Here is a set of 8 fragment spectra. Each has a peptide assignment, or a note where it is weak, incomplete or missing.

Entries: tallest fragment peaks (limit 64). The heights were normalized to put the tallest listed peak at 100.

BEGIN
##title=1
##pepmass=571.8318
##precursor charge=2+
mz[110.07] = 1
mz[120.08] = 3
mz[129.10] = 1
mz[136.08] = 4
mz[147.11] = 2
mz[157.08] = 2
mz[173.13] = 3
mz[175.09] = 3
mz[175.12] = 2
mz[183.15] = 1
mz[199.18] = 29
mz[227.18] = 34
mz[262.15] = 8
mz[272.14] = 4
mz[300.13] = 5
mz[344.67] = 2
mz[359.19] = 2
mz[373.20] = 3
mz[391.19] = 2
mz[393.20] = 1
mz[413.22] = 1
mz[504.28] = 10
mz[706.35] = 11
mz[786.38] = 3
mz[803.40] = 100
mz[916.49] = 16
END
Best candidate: LLLPW(ox)LESR [75%]
Peaks accounted for: 175.12 y1 | 262.15 y2 | 391.19 y3 | 504.28 y4 | 706.35 y5 | 803.40 y6 | 916.49 y7 | 227.18 b2 | 344.67 y5-H2O++ | 786.38 y6-NH3 | 393.20 y6-H2O++ | 199.18 a2 | 272.14 int. PW(ox)-CO | 300.13 int. PW(ox) | 413.22 int. LPW(ox)

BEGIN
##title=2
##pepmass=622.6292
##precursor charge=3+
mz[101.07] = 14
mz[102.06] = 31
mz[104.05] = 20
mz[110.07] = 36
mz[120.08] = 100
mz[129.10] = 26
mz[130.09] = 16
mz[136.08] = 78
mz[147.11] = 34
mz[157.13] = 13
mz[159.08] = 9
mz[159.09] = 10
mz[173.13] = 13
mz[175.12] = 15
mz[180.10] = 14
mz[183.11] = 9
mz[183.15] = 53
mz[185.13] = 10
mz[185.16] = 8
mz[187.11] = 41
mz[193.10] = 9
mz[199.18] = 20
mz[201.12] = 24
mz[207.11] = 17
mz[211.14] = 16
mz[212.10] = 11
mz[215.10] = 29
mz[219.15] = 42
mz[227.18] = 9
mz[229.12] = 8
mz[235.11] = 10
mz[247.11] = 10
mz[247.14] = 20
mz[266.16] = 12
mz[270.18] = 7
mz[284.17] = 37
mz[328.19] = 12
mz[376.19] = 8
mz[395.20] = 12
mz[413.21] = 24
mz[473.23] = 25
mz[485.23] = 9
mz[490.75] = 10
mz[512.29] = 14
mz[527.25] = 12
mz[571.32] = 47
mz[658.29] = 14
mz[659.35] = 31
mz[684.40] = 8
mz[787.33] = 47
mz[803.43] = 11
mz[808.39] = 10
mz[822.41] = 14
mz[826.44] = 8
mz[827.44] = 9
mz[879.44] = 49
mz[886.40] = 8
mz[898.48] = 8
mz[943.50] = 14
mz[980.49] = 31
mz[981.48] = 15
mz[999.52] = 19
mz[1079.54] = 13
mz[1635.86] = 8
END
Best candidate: PLSDGGMEVTGYFVEHK [99%]
Peaks accounted for: 147.11 y1 | 284.17 y2 | 207.11 y3++ | 512.29 y4 | 659.35 y5 | 822.41 y6 | 879.44 y7 | 980.49 y8 | 490.75 y8++ | 211.14 b2 | 413.21 b4 | 527.25 b6 | 658.29 b7 | 787.33 b8 | 886.40 b9 | 129.10 y1-H2O | 130.09 y1-NH3 | 266.16 y2-H2O | 395.20 y3-H2O | 183.15 a2 | 270.18 a3 | 159.08 int. TG | 173.13 int. LS-CO | 183.11 int. LS-H2O | 201.12 int. LS | 219.15 int. FV-CO | 229.12 int. EV | 247.14 int. FV | 376.19 int. FVE | 102.06 imm(E) | 104.05 imm(M) | 110.07 imm(H) | 120.08 imm(F) | 136.08 imm(Y)

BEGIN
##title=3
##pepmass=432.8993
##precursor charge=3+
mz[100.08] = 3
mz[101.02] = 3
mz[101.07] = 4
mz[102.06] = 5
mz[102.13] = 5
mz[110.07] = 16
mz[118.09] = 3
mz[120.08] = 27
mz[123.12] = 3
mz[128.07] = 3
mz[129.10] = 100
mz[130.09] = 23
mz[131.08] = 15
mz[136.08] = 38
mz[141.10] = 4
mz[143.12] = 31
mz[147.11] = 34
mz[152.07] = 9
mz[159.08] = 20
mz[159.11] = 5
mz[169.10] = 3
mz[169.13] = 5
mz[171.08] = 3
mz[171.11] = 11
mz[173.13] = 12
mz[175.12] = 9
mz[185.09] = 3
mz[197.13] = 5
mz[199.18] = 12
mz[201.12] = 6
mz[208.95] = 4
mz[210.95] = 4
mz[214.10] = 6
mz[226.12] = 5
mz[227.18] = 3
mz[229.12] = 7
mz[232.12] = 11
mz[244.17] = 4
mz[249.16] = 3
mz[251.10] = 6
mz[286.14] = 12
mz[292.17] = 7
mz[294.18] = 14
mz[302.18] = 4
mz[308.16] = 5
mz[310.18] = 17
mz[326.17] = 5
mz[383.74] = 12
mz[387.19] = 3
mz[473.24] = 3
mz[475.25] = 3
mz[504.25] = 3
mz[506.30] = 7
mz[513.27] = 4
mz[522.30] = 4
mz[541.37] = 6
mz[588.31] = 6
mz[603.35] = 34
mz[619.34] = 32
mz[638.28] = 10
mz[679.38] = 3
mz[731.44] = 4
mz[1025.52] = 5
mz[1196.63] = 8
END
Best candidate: unassigned

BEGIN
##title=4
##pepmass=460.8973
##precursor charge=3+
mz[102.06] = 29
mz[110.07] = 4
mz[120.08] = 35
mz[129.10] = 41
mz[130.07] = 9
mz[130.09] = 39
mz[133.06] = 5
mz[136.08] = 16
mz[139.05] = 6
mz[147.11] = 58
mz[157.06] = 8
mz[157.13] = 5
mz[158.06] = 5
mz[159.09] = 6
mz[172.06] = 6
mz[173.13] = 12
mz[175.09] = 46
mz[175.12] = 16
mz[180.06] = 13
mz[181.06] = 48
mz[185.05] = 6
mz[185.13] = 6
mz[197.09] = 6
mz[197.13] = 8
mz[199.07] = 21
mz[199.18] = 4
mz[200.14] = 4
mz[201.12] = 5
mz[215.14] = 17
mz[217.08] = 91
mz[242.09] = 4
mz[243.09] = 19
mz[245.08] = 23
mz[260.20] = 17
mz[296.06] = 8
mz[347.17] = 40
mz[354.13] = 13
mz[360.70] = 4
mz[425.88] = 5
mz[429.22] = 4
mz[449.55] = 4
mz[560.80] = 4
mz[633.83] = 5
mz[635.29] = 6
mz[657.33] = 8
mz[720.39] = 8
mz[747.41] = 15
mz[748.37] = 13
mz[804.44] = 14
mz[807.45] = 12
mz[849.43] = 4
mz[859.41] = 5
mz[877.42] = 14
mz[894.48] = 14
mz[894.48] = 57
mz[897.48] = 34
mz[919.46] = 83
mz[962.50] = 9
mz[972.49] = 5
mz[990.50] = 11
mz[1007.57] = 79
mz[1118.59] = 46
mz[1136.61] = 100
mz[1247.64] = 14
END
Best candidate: DEELFREW(ox)LK [70%]
Peaks accounted for: 147.11 y1 | 260.20 y2 | 747.41 y5 | 894.48 y6 | 1007.57 y7 | 1136.61 y8 | 245.08 b2 | 129.10 y1-H2O | 130.09 y1-NH3 | 1118.59 y8-H2O | 1247.64 y9-H2O | 217.08 a2 | 635.29 int. FREW(ox) | 102.06 imm(E) | 120.08 imm(F) | 159.09 imm(W)

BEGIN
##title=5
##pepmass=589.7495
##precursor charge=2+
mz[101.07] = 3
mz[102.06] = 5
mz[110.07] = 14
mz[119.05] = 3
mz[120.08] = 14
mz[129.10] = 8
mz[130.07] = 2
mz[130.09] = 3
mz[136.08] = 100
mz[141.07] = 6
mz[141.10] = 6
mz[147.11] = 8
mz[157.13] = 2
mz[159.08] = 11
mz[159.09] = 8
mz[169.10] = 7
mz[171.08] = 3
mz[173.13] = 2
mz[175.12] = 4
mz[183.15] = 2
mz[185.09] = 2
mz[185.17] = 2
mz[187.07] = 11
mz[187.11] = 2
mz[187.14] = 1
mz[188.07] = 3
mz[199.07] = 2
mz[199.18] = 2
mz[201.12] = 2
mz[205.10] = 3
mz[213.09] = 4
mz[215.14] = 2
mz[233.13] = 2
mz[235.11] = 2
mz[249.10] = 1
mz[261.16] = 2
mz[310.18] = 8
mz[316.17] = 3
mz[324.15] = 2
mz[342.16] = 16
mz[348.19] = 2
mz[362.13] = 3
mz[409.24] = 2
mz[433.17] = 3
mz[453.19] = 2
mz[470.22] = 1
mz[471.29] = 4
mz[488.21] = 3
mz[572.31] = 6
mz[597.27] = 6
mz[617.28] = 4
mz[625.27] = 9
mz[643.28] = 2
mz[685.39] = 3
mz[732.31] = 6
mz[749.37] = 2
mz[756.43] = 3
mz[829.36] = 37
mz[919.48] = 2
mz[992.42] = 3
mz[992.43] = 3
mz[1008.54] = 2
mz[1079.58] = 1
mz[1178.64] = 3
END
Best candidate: GEYPDFQHW [99%]
Peaks accounted for: 205.10 y1 | 342.16 y2 | 470.22 y3 | 617.28 y4 | 732.31 y5 | 829.36 y6 | 992.43 y7 | 187.07 b2 | 453.19 y3-NH3 | 159.08 a2 | 185.09 int. PD-CO | 213.09 int. PD | 488.21 int. PDFQ | 625.27 int. PDFQH | 101.07 imm(Q) | 102.06 imm(E) | 110.07 imm(H) | 120.08 imm(F) | 136.08 imm(Y) | 159.09 imm(W)

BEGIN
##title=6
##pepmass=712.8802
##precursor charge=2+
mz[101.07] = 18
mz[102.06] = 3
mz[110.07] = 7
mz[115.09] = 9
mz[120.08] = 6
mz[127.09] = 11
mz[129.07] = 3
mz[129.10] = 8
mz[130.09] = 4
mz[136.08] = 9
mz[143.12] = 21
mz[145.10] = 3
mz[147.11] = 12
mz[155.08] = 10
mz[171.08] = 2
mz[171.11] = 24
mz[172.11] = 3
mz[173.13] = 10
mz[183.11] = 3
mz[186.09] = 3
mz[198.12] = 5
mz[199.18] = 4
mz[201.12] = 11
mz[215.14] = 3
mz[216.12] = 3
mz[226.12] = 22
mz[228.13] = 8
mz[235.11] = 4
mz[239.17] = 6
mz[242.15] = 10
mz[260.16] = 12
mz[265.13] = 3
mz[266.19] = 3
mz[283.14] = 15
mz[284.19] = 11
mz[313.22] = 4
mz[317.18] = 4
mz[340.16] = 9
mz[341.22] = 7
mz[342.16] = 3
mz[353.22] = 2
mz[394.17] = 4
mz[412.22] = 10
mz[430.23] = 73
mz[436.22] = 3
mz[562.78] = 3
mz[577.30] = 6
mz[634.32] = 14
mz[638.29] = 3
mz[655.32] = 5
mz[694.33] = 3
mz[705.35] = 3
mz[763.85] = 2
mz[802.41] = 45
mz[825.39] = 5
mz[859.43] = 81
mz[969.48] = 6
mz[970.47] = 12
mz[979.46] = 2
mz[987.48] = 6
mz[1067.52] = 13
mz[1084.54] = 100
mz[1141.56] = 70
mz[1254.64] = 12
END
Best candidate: GLLGPQGPAGFP(ox)GP(ox)K [90%]
Peaks accounted for: 147.11 y1 | 260.16 y2 | 317.18 y3 | 430.23 y4 | 577.30 y5 | 634.32 y6 | 802.41 y8 | 859.43 y9 | 987.48 y10 | 1084.54 y11 | 1141.56 y12 | 1254.64 y13 | 171.11 b2 | 284.19 b3 | 341.22 b4 | 129.10 y1-H2O | 130.09 y1-NH3 | 242.15 y2-H2O | 412.22 y4-H2O | 970.47 y10-NH3 | 1067.52 y11-NH3 | 562.78 y12-NH3++ | 266.19 b3-H2O | 143.12 a2 | 313.22 a4 | 127.09 int. GP-CO | 129.07 int. AG | 155.08 int. GP | 171.08 int. P(ox)G | 186.09 int. QG | 198.12 int. PQ-CO | 226.12 int. PQ | 283.14 int. GPQ | 340.16 int. GPQG | 101.07 imm(Q) | 120.08 imm(F)

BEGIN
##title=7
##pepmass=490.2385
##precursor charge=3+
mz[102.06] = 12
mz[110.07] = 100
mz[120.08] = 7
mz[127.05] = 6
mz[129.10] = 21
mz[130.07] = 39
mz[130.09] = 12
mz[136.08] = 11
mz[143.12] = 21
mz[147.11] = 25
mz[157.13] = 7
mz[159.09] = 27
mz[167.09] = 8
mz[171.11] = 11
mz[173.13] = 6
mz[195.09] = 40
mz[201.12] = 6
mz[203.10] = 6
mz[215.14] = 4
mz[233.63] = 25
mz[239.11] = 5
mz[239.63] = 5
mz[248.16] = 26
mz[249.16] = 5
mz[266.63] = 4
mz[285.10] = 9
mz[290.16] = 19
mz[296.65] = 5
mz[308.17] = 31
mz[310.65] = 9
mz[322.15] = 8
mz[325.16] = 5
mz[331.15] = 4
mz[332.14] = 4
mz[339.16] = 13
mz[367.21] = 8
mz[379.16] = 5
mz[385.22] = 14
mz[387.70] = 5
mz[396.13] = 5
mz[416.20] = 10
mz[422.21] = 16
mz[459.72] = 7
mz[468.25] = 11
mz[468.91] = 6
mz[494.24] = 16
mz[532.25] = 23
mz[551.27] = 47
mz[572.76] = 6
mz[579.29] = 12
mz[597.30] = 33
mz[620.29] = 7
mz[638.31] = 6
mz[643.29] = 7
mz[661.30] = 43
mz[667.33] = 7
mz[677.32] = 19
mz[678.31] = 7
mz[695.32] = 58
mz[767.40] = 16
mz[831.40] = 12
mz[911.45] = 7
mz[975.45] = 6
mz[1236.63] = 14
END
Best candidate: HGLWGSGLEM(ox)HTK [99%]
Peaks accounted for: 147.11 y1 | 248.16 y2 | 385.22 y3 | 532.25 y4 | 266.63 y4++ | 661.30 y5 | 331.15 y5++ | 387.70 y6++ | 831.40 y7 | 416.20 y7++ | 459.72 y8++ | 975.45 y9 | 195.09 b2 | 308.17 b3 | 494.24 b4 | 551.27 b5 | 695.32 b7 | 129.10 y1-H2O | 130.09 y1-NH3 | 367.21 y3-H2O | 468.25 y4-CH4SO | 597.30 y5-CH4SO | 643.29 y5-H2O | 322.15 y5-H2O++ | 911.45 y9-CH4SO | 572.76 y10-NH3++ | 290.16 b3-H2O | 620.29 b6-H2O | 310.65 b6-H2O++ | 677.32 b7-H2O | 339.16 b7-H2O++ | 167.09 a2 | 667.33 a7 | 468.91 precursor-CH4SO+++ | 143.12 int. GL-CO | 171.11 int. GL | 239.11 int. HT | 285.10 int. M(ox)H | 102.06 imm(E) | 110.07 imm(H) | 159.09 imm(W)

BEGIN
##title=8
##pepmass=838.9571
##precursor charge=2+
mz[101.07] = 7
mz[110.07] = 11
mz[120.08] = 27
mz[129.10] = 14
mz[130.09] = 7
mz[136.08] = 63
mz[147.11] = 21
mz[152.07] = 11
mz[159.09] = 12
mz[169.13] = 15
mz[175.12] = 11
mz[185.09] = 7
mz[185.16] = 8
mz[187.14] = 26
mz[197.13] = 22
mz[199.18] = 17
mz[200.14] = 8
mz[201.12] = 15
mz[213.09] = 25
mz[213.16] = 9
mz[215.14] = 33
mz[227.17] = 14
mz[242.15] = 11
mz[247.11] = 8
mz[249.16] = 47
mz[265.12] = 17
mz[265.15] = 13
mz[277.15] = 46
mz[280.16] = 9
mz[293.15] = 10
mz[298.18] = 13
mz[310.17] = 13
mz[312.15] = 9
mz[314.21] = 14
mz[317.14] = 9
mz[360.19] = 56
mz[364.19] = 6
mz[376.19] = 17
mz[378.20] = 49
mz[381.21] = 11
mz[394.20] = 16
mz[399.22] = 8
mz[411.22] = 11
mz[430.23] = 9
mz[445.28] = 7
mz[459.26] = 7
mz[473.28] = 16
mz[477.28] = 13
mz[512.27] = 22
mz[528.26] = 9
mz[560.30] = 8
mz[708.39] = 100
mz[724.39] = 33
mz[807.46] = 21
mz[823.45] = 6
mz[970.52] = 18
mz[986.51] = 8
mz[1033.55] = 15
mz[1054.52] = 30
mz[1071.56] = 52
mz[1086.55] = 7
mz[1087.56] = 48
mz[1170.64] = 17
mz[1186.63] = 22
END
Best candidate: LYTLVTYVP(ox)VTTYK [35%]
Peaks accounted for: 147.11 y1 | 310.17 y2 | 411.22 y3 | 512.27 y4 | 724.39 y6 | 823.45 y7 | 986.51 y8 | 1087.56 y9 | 1186.63 y10 | 277.15 b2 | 378.20 b3 | 129.10 y1-H2O | 130.09 y1-NH3 | 293.15 y2-NH3 | 394.20 y3-NH3 | 360.19 b3-H2O | 473.28 b4-H2O | 249.16 a2 | 314.21 int. TLV | 364.19 int. VTY | 376.19 int. YVP(ox) | 136.08 imm(Y)

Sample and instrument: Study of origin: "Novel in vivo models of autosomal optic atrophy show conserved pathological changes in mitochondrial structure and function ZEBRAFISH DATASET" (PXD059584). Sample source (organism): Danio rerio. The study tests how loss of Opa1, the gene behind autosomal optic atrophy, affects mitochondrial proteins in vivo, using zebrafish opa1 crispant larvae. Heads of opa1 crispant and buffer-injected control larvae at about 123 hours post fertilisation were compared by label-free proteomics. The sample was digested using trypsin. Data acquired on Q Exactive. The software merged each recognised isotope cluster into one peak at charge 1.